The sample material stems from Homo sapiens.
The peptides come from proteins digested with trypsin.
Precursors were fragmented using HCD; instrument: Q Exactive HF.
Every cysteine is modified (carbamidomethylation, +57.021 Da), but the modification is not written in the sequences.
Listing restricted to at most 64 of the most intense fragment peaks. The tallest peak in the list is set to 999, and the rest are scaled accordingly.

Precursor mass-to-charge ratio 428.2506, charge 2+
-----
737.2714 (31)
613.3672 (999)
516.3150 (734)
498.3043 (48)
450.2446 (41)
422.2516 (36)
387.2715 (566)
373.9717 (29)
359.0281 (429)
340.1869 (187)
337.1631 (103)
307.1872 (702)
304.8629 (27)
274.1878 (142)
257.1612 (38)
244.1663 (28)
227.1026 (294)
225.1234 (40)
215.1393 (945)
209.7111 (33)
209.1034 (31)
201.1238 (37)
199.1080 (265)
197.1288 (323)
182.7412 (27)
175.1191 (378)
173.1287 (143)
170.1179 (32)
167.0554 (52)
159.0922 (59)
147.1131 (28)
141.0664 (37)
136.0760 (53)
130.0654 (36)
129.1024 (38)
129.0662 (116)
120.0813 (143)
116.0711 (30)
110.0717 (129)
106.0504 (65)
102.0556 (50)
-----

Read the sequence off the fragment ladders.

In neutral form, the 2+ precursor at m/z 428.2506 has a mass of 854.487 Da.

Series: y; read from: C-terminus; start: water plus a proton (19.018):
y1 175.1191: +156.1013 = R
y2 274.1878: +99.0687 = V
y3 387.2715: +113.0837 = L/I
y4 516.3150: +129.0435 = E
y5 613.3672: +97.0522 = P
MH+ - last y ion: 242.13 = a gap consistent with E + L/I, or K + N

What the steps support is {242.13}PELVR; they leave the rest open. L stands for leucine or isoleucine, which have the same mass.

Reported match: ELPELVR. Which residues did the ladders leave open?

The gap of 242.13 is EL, calculated 242.127.
Calculated mass 854.486 Da; observed 854.487 Da.

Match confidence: 0.99
Fragment assignments: a1 (102.06) | y1 (175.12) | internal PE-CO (199.11) | a2 (215.14) | b2-H2O (225.12) | internal PE (227.10) | y2-NH3 (257.16) | y2 (274.19) | y5++ (307.19) | b3 (340.19) | y3 (387.27) | y4-H2O (498.30) | y4 (516.32) | y5 (613.37)